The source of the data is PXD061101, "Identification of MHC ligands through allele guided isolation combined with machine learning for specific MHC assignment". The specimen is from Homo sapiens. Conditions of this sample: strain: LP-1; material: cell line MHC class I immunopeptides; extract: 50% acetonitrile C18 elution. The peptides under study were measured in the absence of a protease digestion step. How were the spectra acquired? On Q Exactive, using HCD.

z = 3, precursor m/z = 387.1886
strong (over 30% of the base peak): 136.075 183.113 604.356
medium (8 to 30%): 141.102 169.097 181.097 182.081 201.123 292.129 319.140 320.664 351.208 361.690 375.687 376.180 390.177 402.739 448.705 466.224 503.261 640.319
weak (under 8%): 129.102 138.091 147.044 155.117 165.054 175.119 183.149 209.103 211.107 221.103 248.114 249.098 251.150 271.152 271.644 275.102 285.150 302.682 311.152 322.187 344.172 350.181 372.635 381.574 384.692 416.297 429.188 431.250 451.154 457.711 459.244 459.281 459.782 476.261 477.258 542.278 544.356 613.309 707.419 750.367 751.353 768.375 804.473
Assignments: y1 +Y = 182.081, y2 +H = 319.140, y3 +A = 390.177, y4 +L = 503.261, y5 +H = 640.319, y5(2+) = 320.664, y6 +Q = 768.375, y6(2+) = 384.692, y7(2+) +Y = 466.224, y7(3+) = 311.152, y8(3+) +V = 344.172, y6-17 = 751.353, y6-17(2+) = 376.180, y7-17(2+) = 457.711, b2-18 = 211.107, a2 = 201.123, int(AH) = 209.103, int(HL) = 251.150, int(YQ) = 292.129, int(HLA) = 322.187, int(YQH) = 429.188, int(HLAH) = 459.244, imm Y = 136.075
Best candidate: EVYQHLAHY
Conf.: high, 99%
Modifications: none
Formula: C54H74N14O15
Theoretical neutral mass: 1158.5458 Da
Error: -1.6 ppm
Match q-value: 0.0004
Taxon: Homo sapiens
Precursor neutral mass: 1158.544 Da
Residues whose order the peaks leave open: none